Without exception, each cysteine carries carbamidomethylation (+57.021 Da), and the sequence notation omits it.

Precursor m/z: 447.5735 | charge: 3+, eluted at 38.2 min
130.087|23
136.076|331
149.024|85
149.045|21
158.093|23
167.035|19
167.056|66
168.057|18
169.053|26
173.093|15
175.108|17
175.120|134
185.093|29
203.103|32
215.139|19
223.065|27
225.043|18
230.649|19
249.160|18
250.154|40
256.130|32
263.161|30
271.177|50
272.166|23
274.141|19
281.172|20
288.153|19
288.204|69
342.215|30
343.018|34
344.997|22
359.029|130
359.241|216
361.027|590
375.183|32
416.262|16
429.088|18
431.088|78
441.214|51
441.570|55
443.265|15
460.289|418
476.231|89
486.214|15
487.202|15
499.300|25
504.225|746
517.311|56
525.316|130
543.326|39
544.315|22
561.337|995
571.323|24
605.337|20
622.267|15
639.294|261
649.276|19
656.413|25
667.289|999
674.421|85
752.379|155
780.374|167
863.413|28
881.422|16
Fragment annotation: 136.076 immonium Y, 158.093 y1-NH3, 173.093 TA internal, 175.108 TT-CO internal, 175.120 y1, 185.093 TT-H2O internal, 203.103 TT internal, 215.139 IT internal, 230.649 y4^2+, 256.130 TTA-H2O internal, 271.177 y2-NH3, 272.166 y5-H2O^2+, 274.141 TTA internal, 281.172 y5^2+, 288.153 b2, 288.204 y2, 342.215 y3-NH3, 359.241 y3, 375.183 b3, 441.214 b7^2+, 441.570 precursor-H2O^3+, 443.265 y4-NH3, 460.289 y4, 476.231 a4, 486.214 b4-H2O, 487.202 b4-NH3, 504.225 b4, 543.326 y5-H2O, 544.315 y5-NH3, 561.337 y5, 639.294 a5, 649.276 b5-H2O, 656.413 y6-H2O, 667.289 b5, 674.421 y6, 752.379 a6, 780.374 b6, 863.413 b7-H2O, 881.422 b7
Sequence: RMSEYITTALR, 99%
Modifications: none | Chemical formula: C57H97N17O18S | Precursor error: +5.1 ppm | Backbone bonds with an ion: 9 of 10 | Source protein: RUN domain-containing protein 3A (RUNDC3A, Q59EK9) | Protein's organism: Homo sapiens | Residues the ladder does not order: R1-M2

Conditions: Source organism: Homo sapiens. Protease: trypsin. Fragmentation mode: HCD.